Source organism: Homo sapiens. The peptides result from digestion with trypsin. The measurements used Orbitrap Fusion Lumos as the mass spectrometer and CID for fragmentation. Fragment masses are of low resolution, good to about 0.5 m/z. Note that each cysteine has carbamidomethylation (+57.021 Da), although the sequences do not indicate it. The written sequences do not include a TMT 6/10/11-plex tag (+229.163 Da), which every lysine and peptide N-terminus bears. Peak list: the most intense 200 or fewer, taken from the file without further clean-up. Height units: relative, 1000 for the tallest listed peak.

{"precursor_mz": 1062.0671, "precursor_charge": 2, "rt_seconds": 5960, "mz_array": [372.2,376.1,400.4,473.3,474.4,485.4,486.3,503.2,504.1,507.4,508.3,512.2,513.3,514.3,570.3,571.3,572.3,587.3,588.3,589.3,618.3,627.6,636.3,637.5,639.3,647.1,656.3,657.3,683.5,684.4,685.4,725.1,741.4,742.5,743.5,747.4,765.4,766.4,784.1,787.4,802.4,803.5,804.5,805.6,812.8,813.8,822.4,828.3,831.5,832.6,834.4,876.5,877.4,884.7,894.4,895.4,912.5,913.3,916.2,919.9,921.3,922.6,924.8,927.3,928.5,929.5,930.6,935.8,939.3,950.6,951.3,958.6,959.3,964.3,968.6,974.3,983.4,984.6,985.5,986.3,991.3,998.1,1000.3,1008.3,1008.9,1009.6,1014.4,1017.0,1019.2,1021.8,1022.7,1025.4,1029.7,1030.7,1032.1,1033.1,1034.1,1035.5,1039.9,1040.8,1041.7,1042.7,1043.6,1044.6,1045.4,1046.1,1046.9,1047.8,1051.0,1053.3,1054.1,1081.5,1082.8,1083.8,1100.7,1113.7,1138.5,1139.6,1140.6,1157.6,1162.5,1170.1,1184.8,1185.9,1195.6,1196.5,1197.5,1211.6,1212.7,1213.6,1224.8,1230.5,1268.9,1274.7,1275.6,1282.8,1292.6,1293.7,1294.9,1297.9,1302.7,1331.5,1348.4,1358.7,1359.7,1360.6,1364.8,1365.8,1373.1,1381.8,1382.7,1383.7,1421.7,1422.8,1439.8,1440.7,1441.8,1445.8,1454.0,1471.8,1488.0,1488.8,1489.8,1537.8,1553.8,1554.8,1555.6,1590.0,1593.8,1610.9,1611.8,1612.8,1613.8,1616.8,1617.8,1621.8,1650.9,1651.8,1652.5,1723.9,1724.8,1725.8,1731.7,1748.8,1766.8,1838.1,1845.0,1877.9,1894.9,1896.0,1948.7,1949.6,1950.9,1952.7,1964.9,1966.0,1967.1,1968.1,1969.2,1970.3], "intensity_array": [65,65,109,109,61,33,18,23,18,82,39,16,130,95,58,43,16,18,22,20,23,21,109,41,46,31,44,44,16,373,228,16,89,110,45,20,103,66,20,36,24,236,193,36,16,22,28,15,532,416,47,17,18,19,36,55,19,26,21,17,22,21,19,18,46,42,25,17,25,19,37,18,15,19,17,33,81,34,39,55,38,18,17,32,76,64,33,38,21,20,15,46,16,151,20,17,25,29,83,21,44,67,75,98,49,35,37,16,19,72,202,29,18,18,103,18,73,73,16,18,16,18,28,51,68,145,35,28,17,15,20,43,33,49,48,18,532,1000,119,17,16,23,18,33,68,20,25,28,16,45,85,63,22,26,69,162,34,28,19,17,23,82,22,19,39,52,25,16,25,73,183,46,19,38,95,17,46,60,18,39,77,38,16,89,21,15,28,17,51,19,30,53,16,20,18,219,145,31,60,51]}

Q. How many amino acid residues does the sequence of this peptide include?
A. The peptide has 15 residues.

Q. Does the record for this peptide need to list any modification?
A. The answer is no.

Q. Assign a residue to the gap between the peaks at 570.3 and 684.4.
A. The residue mass of asparagine (N) is 114.0, which matches the gap of 114.1.

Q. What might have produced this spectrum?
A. GLLGNFPGPFEEEMK
Posterior probability: 0.99
Competing matches: -

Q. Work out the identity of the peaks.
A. 507.4: y2, 636.3: y3, 765.4: y4, 894.4: y5, 1138.5: y7, 1195.6: y8, 1292.6: y9, 1553.8: y11, 1723.9: y13, 400.4: b2, 513.3: b3, 570.3: b4, 684.4: b5, 831.5: b6, 928.5: b7, 985.5: b8, 1358.7: b11, 1616.8: b13, 747.4: y4-H2O, 1274.7: y9-H2O, 1421.7: y10-H2O, 1211.6: b10-H2O, 372.2: a2, 485.4: a3, 656.3: a5, 803.5: a6, 766.4: y4 iso1

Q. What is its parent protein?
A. Acid ceramidase (ASAH1, Q13510), residues 103 to 117.

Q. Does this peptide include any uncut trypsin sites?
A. Missed sites: 0.